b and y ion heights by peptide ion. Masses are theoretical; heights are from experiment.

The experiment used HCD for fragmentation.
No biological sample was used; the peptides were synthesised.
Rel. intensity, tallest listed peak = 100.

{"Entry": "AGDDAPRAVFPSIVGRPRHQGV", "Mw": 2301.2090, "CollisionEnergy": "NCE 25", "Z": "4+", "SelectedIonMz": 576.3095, "x": [129.066, 244.093, 359.120, 377.678, 427.212, 430.157, 434.918, 483.941, 500.746, 503.289, 559.831, 603.347, 625.027, 648.706, 651.873, 687.048, 725.407, 744.398, 754.348, 853.416, 1000.485], "intensity": [11, 6, 4, 3, 8, 3, 30, 7, 5, 4, 3, 6, 23, 16, 54, 26, 81, 100, 2, 9, 6], "assignment": ["b2", "b3", "b4", "b8^2+", "b9^2+", "b5", "y12^3+", "y13^3+", "b10^2+", "y9^2+", "y10^2+", "y11^2+", "y17^3+", "y18^3+", "y12^2+", "y19^3+", "y13^2+", "y21^3+", "b8", "b9", "b10"]}

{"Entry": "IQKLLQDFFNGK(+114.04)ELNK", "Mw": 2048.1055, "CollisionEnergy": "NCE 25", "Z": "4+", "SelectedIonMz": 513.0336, "x": [147.113, 242.150, 261.156, 298.710, 362.739, 370.245, 373.214, 374.240, 401.725, 404.212, 420.253, 458.746, 483.329, 493.787, 503.282, 516.284, 532.280, 559.298, 567.321, 596.413, 596.993, 603.328, 605.814, 624.343, 635.007, 646.014, 652.854, 663.328, 724.472, 727.357, 745.420, 783.899, 802.442, 838.444, 839.499, 894.986, 904.489, 916.485, 986.567, 1063.553, 1133.635], "intensity": [26, 33, 44, 5, 9, 8, 14, 31, 29, 2, 15, 18, 17, 24, 81, 15, 24, 11, 11, 13, 6, 80, 18, 12, 35, 100, 15, 32, 6, 11, 21, 7, 28, 9, 8, 3, 2, 21, 8, 8, 3], "assignment": ["y1", "b2", "y2", "b5^2+", "b6^2+", "b3", "y5^2+", "y3", "y6^2+", "y9^3+", "b7^2+", "y7^2+", "b4", "b8^2+", "y4", "b12^3+", "y8^2+", "b13^3+", "b9^2+", "b5", "b14^3+", "y14^3+", "y9^2+", "b10^2+", "b15^3+", "y15^3+", "b11^2+", "y10^2+", "b6", "y11^2+", "y5", "y12^2+", "y6", "b13^2+", "b7", "b14^2+", "y14^2+", "y7", "b8", "y8", "b9"]}

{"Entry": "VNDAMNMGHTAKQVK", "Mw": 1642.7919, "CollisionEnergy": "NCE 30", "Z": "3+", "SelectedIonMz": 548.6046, "x": [147.113, 214.119, 246.181, 329.146, 374.240, 400.183, 406.243, 434.754, 500.274, 502.335, 557.295, 573.372, 622.816, 658.334, 674.420, 699.816, 715.848, 772.869, 811.478, 868.500, 999.540, 1113.583], "intensity": [12, 25, 10, 13, 5, 3, 3, 6, 8, 6, 35, 7, 60, 47, 11, 4, 100, 89, 7, 16, 7, 7], "assignment": ["y1", "b2", "y2", "b3", "y3", "b4", "y7^2+", "y8^2+", "y9^2+", "y4", "y10^2+", "y5", "y11^2+", "y12^2+", "y6", "b13^2+", "y13^2+", "y14^2+", "y7", "y8", "y9", "y10"]}

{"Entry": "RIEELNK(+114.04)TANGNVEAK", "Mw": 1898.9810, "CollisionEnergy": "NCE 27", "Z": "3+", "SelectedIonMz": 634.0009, "x": [147.113, 218.150, 270.192, 347.193, 399.235, 446.261, 452.230, 499.275, 528.278, 549.799, 560.304, 573.299, 585.317, 617.325, 630.321, 641.362, 670.849, 686.863, 727.871, 731.368, 755.405, 777.405, 802.405, 841.926, 877.445, 903.453, 997.543, 1145.591], "intensity": [15, 35, 4, 15, 12, 5, 2, 28, 35, 17, 6, 16, 8, 41, 7, 45, 2, 3, 2, 74, 68, 7, 100, 6, 3, 77, 9, 4], "assignment": ["y1", "y2", "b2", "y3", "b3", "y4", "y9^2+", "b7^2+", "b4", "b8^2+", "y5", "y10^2+", "b9^2+", "y6", "y11^2+", "b5", "b11^2+", "y12^2+", "b12^2+", "y7", "b6", "b13^2+", "y8", "b14^2+", "b15^2+", "y9", "b7", "y10"]}

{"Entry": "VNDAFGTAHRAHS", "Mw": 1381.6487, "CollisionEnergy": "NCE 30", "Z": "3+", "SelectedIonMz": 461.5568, "x": [106.050, 214.119, 243.109, 314.146, 329.146, 339.675, 390.199, 418.710, 470.247, 492.244, 527.763, 585.276, 607.306, 642.297, 678.343, 779.391, 836.412, 983.481], "intensity": [9, 28, 21, 9, 14, 10, 9, 49, 15, 93, 59, 84, 33, 100, 28, 16, 58, 22], "assignment": ["y1", "b2", "y2", "y3", "b3", "y6^2+", "y7^2+", "y8^2+", "y4", "y9^2+", "y10^2+", "y11^2+", "y5", "y12^2+", "y6", "y7", "y8", "y9"]}

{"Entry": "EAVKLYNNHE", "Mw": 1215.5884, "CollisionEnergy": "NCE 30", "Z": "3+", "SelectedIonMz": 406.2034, "x": [148.060, 201.087, 285.119, 338.638, 399.162, 459.227, 508.762, 513.205, 541.334, 676.269, 789.353, 917.448], "intensity": [9, 3, 81, 3, 45, 90, 26, 100, 34, 74, 60, 7], "assignment": ["y1", "b2", "y2", "y5^2+", "y3", "y7^2+", "y8^2+", "y4", "b5", "y5", "y6", "y7"]}

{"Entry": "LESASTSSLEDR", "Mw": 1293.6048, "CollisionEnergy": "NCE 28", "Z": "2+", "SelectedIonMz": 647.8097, "x": [175.119, 243.134, 290.146, 330.166, 401.203, 419.188, 447.712, 488.235, 526.746, 532.273, 591.268, 619.305, 706.337, 807.384, 894.416, 965.453, 1052.485, 1181.528], "intensity": [8, 55, 7, 16, 3, 7, 2, 2, 3, 9, 1, 24, 32, 29, 51, 22, 100, 8], "assignment": ["y1", "b2", "y2", "b3", "b4", "y3", "y8^2+", "b5", "y10^2+", "y4", "y11^2+", "y5", "y6", "y7", "y8", "y9", "y10", "y11"]}

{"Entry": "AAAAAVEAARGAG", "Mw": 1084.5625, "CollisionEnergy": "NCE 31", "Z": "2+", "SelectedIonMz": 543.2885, "x": [143.081, 147.076, 204.098, 214.119, 285.156, 356.193, 360.199, 365.696, 431.236, 455.261, 470.254, 502.273, 584.304, 631.316, 655.341, 726.378, 730.384, 801.421, 872.458, 882.479, 939.501, 943.496], "intensity": [36, 2, 2, 72, 55, 40, 8, 4, 16, 10, 3, 40, 6, 100, 5, 5, 86, 74, 34, 5, 2, 20], "assignment": ["b2", "y2", "y3", "b3", "b4", "b5", "y4", "y8^2+", "y5", "b6", "b11^2+", "y6", "b7", "y7", "b8", "b9", "y8", "y9", "y10", "b10", "b11", "y11"]}

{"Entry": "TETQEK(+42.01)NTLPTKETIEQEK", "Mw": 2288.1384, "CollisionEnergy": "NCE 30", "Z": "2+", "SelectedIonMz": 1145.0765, "x": [231.098, 276.155, 404.214, 533.257, 589.246, 646.341, 747.388, 759.352, 876.431, 974.443, 1030.031, 1087.527, 1202.626, 1315.710, 1416.758, 1530.801], "intensity": [13, 6, 11, 22, 7, 7, 14, 6, 5, 6, 17, 8, 100, 13, 11, 14], "assignment": ["b2", "y2", "y3", "y4", "b5", "y5", "y6", "b6", "y7", "b8", "y17^2+", "b9", "y10", "y11", "y12", "y13"]}

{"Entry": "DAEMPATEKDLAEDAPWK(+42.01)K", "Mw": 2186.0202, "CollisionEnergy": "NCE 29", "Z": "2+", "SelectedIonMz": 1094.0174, "x": [147.113, 187.071, 316.114, 317.218, 447.154, 503.298, 544.207, 600.350, 671.388, 786.414, 870.944, 915.457, 936.464, 973.430, 986.494, 1088.456, 1099.578, 1201.541, 1214.605, 1342.700, 1471.743, 1516.647, 1587.684, 1643.828, 1740.880], "intensity": [6, 35, 100, 51, 17, 10, 3, 78, 66, 15, 75, 11, 21, 6, 14, 12, 10, 6, 20, 15, 10, 17, 4, 6, 22], "assignment": ["y1", "b2", "b3", "y2", "b4", "y3", "b5", "y4", "y5", "y6", "y15^2+", "y7", "y16^2+", "b9", "y8", "b10", "y9", "b11", "y10", "y11", "y12", "b14", "b15", "y14", "y15"]}

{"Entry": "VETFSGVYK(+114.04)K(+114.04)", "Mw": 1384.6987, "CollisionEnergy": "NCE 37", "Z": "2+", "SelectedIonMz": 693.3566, "x": [229.118, 261.156, 330.166, 503.294, 666.357, 765.425, 822.447, 909.479, 1056.547, 1157.595], "intensity": [100, 53, 27, 86, 62, 12, 16, 23, 5, 5], "assignment": ["b2", "y1", "b3", "y2", "y3", "y4", "y5", "y6", "y7", "y8"]}

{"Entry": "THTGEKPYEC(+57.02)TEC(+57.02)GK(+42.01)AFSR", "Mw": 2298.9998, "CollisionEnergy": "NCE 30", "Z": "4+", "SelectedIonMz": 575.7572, "x": [175.119, 239.114, 240.632, 262.151, 325.685, 340.162, 354.195, 409.219, 434.211, 480.257, 522.243, 526.226, 602.259, 631.270, 635.282, 650.362, 652.782, 654.321, 707.383, 717.304, 797.319, 825.830, 867.414, 910.883, 914.437, 1043.479, 1304.558, 1433.600], "intensity": [8, 30, 3, 15, 5, 5, 4, 43, 9, 100, 6, 5, 6, 1, 1, 16, 9, 5, 33, 12, 7, 18, 18, 4, 1, 4, 1, 3], "assignment": ["y1", "b2", "y4^2+", "y2", "y5^2+", "b3", "y6^2+", "y3", "y7^2+", "y4", "b9^2+", "b5", "b10^2+", "b16^3+", "y15^3+", "y5", "b11^2+", "b6", "y6", "b12^2+", "b13^2+", "b14^2+", "y7", "b15^2+", "b8", "b9", "b11", "b12"]}

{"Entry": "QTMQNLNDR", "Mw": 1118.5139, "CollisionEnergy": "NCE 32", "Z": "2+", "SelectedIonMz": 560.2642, "x": [175.119, 230.114, 290.146, 361.154, 380.191, 404.189, 445.711, 517.273, 631.316, 759.374, 890.415, 945.409, 991.463], "intensity": [38, 18, 14, 13, 4, 50, 4, 47, 100, 68, 84, 2, 19], "assignment": ["y1", "b2", "y2", "b3", "y6^2+", "y3", "y7^2+", "y4", "y5", "y6", "y7", "b8", "y8"]}

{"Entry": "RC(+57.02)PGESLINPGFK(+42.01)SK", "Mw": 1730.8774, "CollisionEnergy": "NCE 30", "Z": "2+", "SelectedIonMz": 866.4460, "x": [147.113, 234.145, 317.139, 404.250, 551.319, 591.290, 600.256, 608.340, 705.393, 749.877, 793.393, 800.372, 819.436, 913.456, 1027.499, 1132.636, 1181.573, 1328.642, 1415.753, 1498.747, 1585.779], "intensity": [8, 19, 12, 28, 10, 3, 8, 3, 74, 3, 3, 12, 28, 45, 100, 4, 13, 25, 6, 13, 7], "assignment": ["y1", "y2", "b2", "y3", "y4", "b11^2+", "b5", "y5", "y6", "b13^2+", "b14^2+", "b7", "y7", "b8", "b9", "y10", "b11", "b12", "y13", "b13", "b14"]}